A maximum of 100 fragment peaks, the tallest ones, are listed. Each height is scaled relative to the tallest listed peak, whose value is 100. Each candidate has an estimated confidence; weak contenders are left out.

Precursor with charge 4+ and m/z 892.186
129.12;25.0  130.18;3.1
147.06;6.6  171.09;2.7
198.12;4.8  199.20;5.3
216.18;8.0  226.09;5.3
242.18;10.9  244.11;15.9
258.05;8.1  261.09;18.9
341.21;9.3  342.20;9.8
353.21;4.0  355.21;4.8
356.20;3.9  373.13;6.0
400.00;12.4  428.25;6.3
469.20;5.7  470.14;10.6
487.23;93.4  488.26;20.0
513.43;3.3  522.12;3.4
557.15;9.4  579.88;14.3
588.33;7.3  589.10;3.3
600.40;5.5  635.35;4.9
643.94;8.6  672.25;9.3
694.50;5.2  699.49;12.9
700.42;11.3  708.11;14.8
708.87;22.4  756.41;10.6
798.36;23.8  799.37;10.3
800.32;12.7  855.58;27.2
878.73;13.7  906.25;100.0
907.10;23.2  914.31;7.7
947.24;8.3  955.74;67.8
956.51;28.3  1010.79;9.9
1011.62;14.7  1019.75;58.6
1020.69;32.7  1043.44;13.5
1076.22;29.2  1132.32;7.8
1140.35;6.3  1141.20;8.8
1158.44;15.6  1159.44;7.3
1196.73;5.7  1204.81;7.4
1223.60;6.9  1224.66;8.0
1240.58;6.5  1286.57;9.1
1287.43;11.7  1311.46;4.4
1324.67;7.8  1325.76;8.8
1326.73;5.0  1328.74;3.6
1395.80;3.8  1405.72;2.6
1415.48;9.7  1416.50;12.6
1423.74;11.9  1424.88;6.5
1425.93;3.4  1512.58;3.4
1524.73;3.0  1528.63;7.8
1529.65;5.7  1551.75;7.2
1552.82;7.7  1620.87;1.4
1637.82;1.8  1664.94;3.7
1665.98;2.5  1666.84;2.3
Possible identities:
1. KSPDEDQNEDQELQVTSTVRPEEIPTIPENK | 0.99
PTMs: none | Elemental formula: C149H241N41O60 | Monoisotopic mass: 3564.7067 Da | Bonds covered: 19 of 30 | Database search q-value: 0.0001 | Protein's organism: Xenopus laevis | Precursor neutral mass: 3564.715 Da
Assigned peaks: 129.12 = y1-H2O, 147.06 = y1, 198.12 = b2-H2O, 216.18 = b2, 244.11 = y2-NH3 or y4++, 261.09 = y2, 373.13 = y3-NH3, 428.25 = b4, 469.20 = y4-H2O, 470.14 = y4-NH3, 487.23 = y4, 488.26 = y4 iso1, 522.12 = b9++, 557.15 = b5, 579.88 = b10++, 600.40 = y5, 643.94 = b11++, 672.25 = b6, 708.11 = b12++, 798.36 = y7, 799.37 = y7 iso1, 800.32 = b7, 855.58 = y15++, 878.73 = b15++ or y23-H2O+++, 906.25 = y16++, 914.31 = b8, 955.74 = y17++, 1019.75 = y18++, 1043.44 = b9, 1076.22 = y19++, 1158.44 = b10, 1159.44 = b10 iso1, 1204.81 = y21++, 1286.57 = b11, 1405.72 = y12-NH3, 1415.48 = b12, 1528.63 = b13, 1529.65 = b13 iso1

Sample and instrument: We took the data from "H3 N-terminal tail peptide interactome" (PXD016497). Source species: Xenopus laevis. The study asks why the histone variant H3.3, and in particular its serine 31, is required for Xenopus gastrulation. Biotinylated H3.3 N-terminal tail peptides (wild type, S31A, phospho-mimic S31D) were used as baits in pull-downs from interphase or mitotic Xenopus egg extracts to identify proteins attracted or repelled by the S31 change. The sample was digested using trypsin. Instrument: Orbitrap Fusion (fragmentation by HCD). Expect fragment mass errors of up to 0.5 m/z.